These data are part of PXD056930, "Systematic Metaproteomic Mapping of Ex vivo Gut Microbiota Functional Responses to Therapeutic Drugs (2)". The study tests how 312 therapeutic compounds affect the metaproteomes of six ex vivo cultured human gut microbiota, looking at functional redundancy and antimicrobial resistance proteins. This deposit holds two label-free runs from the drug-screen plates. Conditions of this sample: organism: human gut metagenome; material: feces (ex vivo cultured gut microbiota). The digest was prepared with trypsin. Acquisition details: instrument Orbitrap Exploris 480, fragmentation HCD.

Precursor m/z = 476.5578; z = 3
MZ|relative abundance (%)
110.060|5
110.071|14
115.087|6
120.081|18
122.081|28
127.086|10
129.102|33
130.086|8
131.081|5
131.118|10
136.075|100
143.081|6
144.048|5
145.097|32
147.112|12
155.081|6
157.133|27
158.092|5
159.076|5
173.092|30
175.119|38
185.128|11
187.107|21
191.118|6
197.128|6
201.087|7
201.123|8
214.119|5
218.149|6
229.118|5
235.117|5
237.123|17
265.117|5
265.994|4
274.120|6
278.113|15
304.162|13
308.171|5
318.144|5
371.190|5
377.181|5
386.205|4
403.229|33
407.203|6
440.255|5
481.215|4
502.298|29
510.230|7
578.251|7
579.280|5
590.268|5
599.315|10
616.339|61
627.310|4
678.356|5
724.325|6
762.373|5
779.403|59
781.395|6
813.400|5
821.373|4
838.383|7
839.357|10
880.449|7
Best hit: ALAFGM(ox)DKGGSSDR
Match probability: 65%
Not ruled out: none
Ions assigned: 175.119 y1; 377.181 y3; 578.251 y6; 821.373 y8; 185.128 b2; 403.229 b4; 158.092 y1-NH3; 157.133 a2; 120.081 immonium F